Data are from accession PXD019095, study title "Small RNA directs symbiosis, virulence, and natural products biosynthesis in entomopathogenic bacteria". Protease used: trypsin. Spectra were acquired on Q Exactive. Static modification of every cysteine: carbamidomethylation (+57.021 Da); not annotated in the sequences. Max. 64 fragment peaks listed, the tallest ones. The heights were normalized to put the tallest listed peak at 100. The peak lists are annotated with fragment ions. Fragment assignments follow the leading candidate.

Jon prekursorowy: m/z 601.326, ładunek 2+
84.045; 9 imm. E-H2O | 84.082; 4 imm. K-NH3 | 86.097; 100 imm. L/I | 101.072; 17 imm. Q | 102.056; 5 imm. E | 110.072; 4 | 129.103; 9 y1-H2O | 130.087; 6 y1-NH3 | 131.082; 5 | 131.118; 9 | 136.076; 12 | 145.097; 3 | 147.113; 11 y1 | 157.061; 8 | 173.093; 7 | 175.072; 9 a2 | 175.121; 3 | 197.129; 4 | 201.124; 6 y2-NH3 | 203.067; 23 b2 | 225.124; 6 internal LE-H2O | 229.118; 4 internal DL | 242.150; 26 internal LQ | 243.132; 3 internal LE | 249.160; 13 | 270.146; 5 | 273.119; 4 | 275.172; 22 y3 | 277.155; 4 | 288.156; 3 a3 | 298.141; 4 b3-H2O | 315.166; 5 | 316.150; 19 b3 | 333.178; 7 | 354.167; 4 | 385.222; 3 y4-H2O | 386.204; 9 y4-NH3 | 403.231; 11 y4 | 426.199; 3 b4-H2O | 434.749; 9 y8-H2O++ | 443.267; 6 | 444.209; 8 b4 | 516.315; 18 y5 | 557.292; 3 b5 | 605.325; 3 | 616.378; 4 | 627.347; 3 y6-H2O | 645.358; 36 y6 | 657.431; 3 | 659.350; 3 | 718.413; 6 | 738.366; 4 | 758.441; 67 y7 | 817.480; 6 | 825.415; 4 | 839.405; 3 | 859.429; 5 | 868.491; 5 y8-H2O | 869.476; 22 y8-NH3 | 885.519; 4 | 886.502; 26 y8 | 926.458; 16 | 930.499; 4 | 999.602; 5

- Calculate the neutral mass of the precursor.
  Multiplying (m/z − 1.00728) by 2 gives a neutral mass of 1200.637 Da.

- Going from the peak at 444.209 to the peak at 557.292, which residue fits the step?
  The interval measures 113.083 and matches leucine or isoleucine (L/I), residue mass 113.084.

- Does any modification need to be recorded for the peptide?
  No, nothing to report.

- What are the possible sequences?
  SDLQLELQGAK (0.99)